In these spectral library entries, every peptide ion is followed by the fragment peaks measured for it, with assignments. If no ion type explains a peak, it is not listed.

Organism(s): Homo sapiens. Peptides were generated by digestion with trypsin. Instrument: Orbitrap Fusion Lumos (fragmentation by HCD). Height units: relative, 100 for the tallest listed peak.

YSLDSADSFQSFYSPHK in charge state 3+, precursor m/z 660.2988
[173.128, 13] int(SL-CO)
[183.112, 7] int(SL-H2O)
[185.055, 4] int(DS-H2O)
[201.123, 16] int(SL)
[203.066, 6] int(DS)
[207.112, 10] int(SF-CO)
[223.107, 50] a2
[229.118, 15] int(LD)
[233.092, 9] b2-H2O
[235.107, 6] int(SF)
[235.118, 11] int(PH)
[251.102, 34] b2
[256.092, 10] int(DSA-H2O)
[266.161, 7] y2-H2O
[274.103, 9] int(DSA)
[276.134, 5] int(FQ)
[284.171, 16] y2
[298.139, 5] int(SLD-H2O)
[316.150, 13] int(SLD)
[346.176, 10] b3-H2O
[363.213, 7] y3-H2O
[381.224, 49] y3
[389.130, 7] int(DSAD)
[450.245, 4] y4-H2O
[468.256, 31] y4
[479.213, 7] b4
[488.237, 6] y8-H2O 2+
[488.729, 6] y8-NH3 2+
[614.292, 8] y10 2+
[631.319, 41] y5
[671.805, 7] y11 2+
[707.324, 8] y12 2+
[741.835, 5] y13-H2O 2+
[750.840, 18] y13 2+
[752.308, 5] b7
[778.387, 32] y6
[799.349, 6] y14-H2O 2+
[808.354, 26] y14 2+
[821.329, 12] b8-H2O
[839.340, 10] b8
[847.409, 6] y7-H2O
[855.889, 6] y15-H2O 2+
[864.895, 20] y15 2+
[865.418, 100] y7
[899.406, 5] y16-H2O 2+
[908.411, 13] y16 2+
[975.466, 9] y8-H2O
[976.450, 24] y8-NH3
[993.477, 43] y8
[1140.544, 24] y9
[1227.576, 27] y10
[1342.602, 25] y11
[1413.639, 8] y12
[1500.671, 6] y13
[1615.697, 7] y14
Chance of being right: 99%

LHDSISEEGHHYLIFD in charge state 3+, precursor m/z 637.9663
[223.155, 6] a2
[251.150, 33] b2
[281.113, 52] y2
[366.177, 9] b3
[435.198, 3] b4-H2O
[453.209, 4] b4
[538.298, 3] a5
[548.282, 4] b5-H2O
[566.293, 7] b5
[612.773, 3] b11-H2O 2+
[621.778, 45] b11 2+
[653.324, 3] b6
[694.304, 7] b12-H2O 2+
[703.309, 89] b12 2+
[750.846, 11] b13-H2O 2+
[759.851, 100] b13 2+
[782.368, 3] b7
[816.393, 27] b14 2+
[911.409, 3] b8
[1077.493, 3] a10
[1105.489, 12] b10
[1242.549, 3] b11
Chance of being right: 99%

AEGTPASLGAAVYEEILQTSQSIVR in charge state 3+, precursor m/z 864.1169
[159.076, 3] int(GT)
[173.092, 7] a2
[175.119, 20] y1
[201.087, 14] b2
[242.149, 10] int(LQ)
[256.128, 4] int(GTP)
[258.108, 6] b3
[259.092, 10] int(EE)
[274.187, 16] y2
[293.113, 21] int(YE)
[341.145, 6] b4-H2O
[359.156, 19] b4
[387.271, 8] y3
[422.155, 18] int(YEE)
[450.748, 8] y8-H2O 2+
[474.303, 29] y4
[497.271, 7] int(PASLGA)
[509.234, 4] b6-H2O
[521.223, 4] int(VYEE)
[527.245, 4] b6
[585.334, 5] y5-NH3
[596.267, 3] b7-H2O
[602.361, 19] y5
[689.393, 52] y6
[709.350, 10] b8-H2O
[727.361, 8] b8
[772.430, 5] y7-H2O
[784.382, 4] b9
[790.440, 87] y7
[837.409, 6] b10-H2O
[855.418, 8] b10
[900.487, 13] y8-H2O
[901.474, 13] y8-NH3
[908.445, 10] b11-H2O
[918.498, 100] y8
[926.456, 16] b11
[1007.514, 18] b12-H2O
[1013.572, 9] y9-H2O
[1014.560, 7] y9-NH3
[1025.524, 39] b12
[1031.582, 76] y9
[1108.089, 4] y21-NH3 2+
[1127.639, 4] y10-NH3
[1144.666, 17] y10
[1170.576, 5] b13-H2O
[1188.586, 11] b13
[1255.690, 4] y11-H2O
[1273.708, 13] y11
[1299.619, 4] b14-H2O
[1317.629, 8] b14
[1402.748, 12] y12
[1428.659, 6] b15-H2O
[1446.670, 31] b15
[1541.738, 3] b16-H2O
[1559.754, 6] b16
[1565.814, 12] y13
Chance of being right: 99%